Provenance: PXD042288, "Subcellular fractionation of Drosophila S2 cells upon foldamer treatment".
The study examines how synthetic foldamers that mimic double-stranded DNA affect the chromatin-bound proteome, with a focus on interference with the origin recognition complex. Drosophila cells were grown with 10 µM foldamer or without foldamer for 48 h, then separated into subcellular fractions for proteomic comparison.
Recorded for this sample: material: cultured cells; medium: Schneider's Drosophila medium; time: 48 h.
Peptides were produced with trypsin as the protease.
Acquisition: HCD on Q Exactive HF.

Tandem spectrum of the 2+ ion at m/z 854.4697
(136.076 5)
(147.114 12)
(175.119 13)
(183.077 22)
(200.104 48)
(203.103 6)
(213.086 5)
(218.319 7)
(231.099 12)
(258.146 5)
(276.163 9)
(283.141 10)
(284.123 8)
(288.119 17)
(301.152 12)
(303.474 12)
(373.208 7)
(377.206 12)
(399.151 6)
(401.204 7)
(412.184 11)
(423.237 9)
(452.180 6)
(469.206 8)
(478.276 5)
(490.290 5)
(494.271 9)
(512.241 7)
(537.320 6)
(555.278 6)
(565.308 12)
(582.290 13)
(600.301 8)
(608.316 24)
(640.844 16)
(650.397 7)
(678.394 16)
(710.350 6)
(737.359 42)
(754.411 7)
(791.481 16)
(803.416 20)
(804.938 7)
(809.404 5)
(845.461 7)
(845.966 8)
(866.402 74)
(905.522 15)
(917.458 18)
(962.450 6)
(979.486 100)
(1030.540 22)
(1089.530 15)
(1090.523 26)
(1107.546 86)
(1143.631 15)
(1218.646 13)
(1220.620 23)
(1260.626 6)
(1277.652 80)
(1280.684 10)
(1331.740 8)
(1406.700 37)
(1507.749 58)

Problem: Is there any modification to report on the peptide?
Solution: No modification to report.

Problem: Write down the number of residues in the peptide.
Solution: Residues: 16.

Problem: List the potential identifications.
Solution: VTGGLHLINPSELTEK
Assignment confidence: almost certain

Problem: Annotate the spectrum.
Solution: y1 147.114; b3 258.146; y3 377.206; internal HLIN 478.276; y4 490.290; b6 565.308; y11++ 640.844; a7 650.397; b7 678.394; y14++ 754.411; b8 791.481; y7 803.416; y15++ 804.938; p-H2O++ 845.461; p-NH3++ 845.966; b9 905.522; y8 917.458; y9 1030.540; y10 1143.631; b12 1218.646; y11 1280.684; b13 1331.740
Another precursor seems to contribute: AQTEGLQLEENAFTR/2 at m/z 853.92, with y1 175.119; b2 200.104; b3 301.152; y3 423.237; y4 494.271; b6 600.301; y5 608.316; y6 737.359; y7 866.402; y8 979.486; y9 1107.546; y11 1277.652; y12 1406.700; y13 1507.749